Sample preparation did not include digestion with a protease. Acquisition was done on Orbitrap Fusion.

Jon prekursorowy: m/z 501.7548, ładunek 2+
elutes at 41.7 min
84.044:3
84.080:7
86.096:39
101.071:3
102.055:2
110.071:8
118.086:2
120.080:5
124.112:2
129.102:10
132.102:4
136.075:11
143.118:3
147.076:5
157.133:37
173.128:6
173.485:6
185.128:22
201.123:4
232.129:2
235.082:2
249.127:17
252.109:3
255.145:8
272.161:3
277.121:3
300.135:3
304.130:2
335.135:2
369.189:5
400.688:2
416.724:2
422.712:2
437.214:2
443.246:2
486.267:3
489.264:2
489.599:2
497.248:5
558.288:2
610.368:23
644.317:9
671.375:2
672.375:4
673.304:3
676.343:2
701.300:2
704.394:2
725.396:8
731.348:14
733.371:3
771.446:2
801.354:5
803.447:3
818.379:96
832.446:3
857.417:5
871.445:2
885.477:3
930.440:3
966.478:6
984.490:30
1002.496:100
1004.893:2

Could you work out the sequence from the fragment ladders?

Precursor (2+) at m/z 501.7548: neutral mass 1001.495 Da.

y fragments, read from the C-terminus, starting with one water and one proton (19.018):
y1 118.086: +99.068 = V
y2 255.145: +137.059 = H
y3 369.189: +114.044 = N
y4 497.248: +128.059 = Q
y5 644.317: +147.069 = F
y6 731.348: +87.031 = S
y7 818.379: +87.031 = S
From the last y ion to the whole peptide (MH+): 184.12 = a gap that may be A + L/I (this step gives no order)

Start at 1.007 (a proton) and follow the b series from the N-terminus:
b2 185.128: +184.121 = a gap that may be A + L/I (this step gives no order)
b3 272.161: +87.033 = S

These singly charged ions give only part of the sequence: {184.121}SSFQNHV.

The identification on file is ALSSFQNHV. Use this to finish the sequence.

- AL: calculated 184.121, observed 184.121
Peptide mass: 1001.493 Da (calculated).

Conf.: very high
Explained peaks: 84.044 -> imm(Q-NH3) | 86.096 -> imm(L/I) | 101.071 -> imm(Q) | 110.071 -> imm(H) | 118.086 -> y(1) | 120.080 -> imm(F) | 157.133 -> a(2) | 173.128 -> LS-CO internal | 185.128 -> b(2) | 201.123 -> LS internal | 249.127 -> y(4)++ | 252.109 -> NH internal | 255.145 -> y(2) | 272.161 -> b(3) | 369.189 -> y(3) | 400.688 -> y(7)-H2O++ | 497.248 -> y(4) | 644.317 -> y(5) | 731.348 -> y(6) | 801.354 -> y(7)-NH3 | 818.379 -> y(7) | 1002.496 -> precursor